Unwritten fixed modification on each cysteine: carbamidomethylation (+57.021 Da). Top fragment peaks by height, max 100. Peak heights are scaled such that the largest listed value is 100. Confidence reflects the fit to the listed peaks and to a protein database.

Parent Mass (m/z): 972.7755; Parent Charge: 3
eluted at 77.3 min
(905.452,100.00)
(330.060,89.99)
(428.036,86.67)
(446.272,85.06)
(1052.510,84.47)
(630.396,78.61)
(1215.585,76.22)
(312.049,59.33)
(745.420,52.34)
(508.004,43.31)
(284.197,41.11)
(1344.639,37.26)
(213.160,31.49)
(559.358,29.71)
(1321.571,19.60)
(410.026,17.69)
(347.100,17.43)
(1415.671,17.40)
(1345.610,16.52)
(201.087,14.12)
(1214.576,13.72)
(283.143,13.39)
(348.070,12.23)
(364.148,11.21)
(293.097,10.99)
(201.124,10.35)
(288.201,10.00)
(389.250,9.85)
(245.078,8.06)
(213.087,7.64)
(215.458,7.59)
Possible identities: no reliable match
Neutral mass: 2915.305 Da

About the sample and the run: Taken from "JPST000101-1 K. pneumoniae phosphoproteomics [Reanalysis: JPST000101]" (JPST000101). The sample analysed here came from Klebsiella pneumoniae. Sample conditions: extract: phosphopeptide enrichment. The peptides result from digestion with trypsin. What were the spectra measured on? TripleTOF 5600.